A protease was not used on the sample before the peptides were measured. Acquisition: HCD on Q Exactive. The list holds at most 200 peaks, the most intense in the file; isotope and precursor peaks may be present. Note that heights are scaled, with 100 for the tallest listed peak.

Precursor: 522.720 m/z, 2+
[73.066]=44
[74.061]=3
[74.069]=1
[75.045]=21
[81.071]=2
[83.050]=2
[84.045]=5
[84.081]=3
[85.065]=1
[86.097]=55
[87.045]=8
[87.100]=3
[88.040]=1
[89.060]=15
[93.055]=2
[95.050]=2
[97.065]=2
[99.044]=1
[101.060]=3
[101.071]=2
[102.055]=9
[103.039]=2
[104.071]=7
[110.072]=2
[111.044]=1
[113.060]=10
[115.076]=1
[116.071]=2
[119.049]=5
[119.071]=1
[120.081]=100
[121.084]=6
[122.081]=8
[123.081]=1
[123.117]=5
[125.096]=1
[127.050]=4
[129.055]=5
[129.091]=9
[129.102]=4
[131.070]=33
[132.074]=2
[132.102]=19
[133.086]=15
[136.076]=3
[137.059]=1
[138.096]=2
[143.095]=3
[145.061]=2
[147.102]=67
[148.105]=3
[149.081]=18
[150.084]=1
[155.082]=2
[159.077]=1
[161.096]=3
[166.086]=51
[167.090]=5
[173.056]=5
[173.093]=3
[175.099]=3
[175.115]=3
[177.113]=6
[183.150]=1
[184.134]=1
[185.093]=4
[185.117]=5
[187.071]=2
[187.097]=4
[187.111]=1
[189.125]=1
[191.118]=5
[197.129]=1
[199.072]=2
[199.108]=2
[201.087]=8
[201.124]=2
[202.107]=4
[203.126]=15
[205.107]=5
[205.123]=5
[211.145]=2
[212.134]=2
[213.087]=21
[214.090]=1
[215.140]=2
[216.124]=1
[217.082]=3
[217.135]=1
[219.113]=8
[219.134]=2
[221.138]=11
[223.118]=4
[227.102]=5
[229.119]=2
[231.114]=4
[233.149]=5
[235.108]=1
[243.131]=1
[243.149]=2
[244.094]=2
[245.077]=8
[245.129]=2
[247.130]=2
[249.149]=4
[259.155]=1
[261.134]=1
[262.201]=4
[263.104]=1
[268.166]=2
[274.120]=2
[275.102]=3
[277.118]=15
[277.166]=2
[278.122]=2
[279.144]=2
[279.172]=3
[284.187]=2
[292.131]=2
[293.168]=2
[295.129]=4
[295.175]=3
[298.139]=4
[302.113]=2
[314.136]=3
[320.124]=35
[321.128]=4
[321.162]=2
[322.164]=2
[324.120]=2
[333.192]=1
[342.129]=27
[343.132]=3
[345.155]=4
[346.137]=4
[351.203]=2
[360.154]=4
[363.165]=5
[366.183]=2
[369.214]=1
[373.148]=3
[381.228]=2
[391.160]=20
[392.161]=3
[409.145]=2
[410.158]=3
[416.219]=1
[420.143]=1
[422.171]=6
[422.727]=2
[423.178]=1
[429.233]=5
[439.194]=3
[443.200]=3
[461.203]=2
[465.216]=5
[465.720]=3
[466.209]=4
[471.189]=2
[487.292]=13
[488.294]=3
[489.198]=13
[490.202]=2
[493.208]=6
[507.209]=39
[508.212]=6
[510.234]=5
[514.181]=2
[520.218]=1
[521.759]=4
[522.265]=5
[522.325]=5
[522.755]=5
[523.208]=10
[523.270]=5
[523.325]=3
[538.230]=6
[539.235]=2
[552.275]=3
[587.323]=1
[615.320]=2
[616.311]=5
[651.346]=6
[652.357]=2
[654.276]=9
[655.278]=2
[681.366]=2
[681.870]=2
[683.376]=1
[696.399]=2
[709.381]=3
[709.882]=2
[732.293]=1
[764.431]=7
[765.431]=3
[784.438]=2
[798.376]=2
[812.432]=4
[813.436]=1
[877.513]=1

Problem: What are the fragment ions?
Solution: 120.081 immonium F, 166.086 y1, 507.209 y4, 320.124 b3, 342.129 internal-PDE, 391.160 b4, 277.118 y2-H2O, 489.198 y4-H2O, 654.276 y5, 102.055 immonium E, 121.084 immonium F isotope, 508.212 y4 isotope, 538.230 b5, 363.165 a4, 167.090 y1 isotope, 84.045 immonium E-H2O, 510.234 a5, 173.056 b2, 360.154 internal-FPD, 321.128 b3 isotope, 295.129 y2, 392.161 b4 isotope, 343.132 internal-PDE isotope, 410.158 y3, 373.148 b4-H2O, 655.278 y5 isotope, 490.202 y4-H2O isotope, 292.131 a3, 324.120 internal-PDE-H2O, 366.183 internal-FAF, 145.061 a2, 539.235 b5 isotope, 278.122 y2-H2O isotope, 302.113 b3-H2O, 732.293 b7-H2O, 520.218 b5-H2O, 88.040 immonium D

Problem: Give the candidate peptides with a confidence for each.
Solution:
- GDFAFPDEF (firm, 99%)

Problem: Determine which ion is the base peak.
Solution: The peak at m/z 120.081 comes from immonium F, that is, the immonium ion of phenylalanine.